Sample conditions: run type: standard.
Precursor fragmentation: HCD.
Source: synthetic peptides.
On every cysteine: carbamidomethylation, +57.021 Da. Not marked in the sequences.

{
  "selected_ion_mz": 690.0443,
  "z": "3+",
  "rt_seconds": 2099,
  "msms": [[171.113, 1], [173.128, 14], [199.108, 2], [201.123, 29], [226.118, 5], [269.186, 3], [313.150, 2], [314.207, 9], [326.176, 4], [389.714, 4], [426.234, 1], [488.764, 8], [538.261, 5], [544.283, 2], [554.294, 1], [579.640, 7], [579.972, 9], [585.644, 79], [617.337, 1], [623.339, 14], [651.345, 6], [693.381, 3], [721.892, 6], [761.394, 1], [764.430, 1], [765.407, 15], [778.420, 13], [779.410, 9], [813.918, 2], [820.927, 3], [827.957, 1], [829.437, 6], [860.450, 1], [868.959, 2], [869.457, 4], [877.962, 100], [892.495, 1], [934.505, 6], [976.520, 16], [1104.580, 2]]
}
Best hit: SLLPQSGPALQPTPYSQRK (almost certain, 99%)
Modifications: none | Molecular formula: C92H150N26O28 | Calculated mass: 2067.1113 Da | Mass error: -0.1 ppm
What each peak is: y16++ at 877.962; y16+++ at 585.644; b2 at 201.123; y8 at 976.520; y14++ at 765.407; y17+++ at 623.339; a2 at 173.128; y6 at 778.420; b3 at 314.207; y8++ at 488.764; y17++ at 934.505; y13++ at 721.892; y15++ at 829.437; internal PQ at 226.118; internal PQSGPA at 538.261; y6++ at 389.714; y16-NH3++ at 869.457; y12++ at 693.381; y15-NH3++ at 820.927; internal PQS at 313.150; y16-H2O++ at 868.959; y9 at 1104.580; internal PT at 199.108; y9-NH3++ at 544.283; internal PT-CO at 171.113; y6-NH3 at 761.394; internal LPQS at 426.234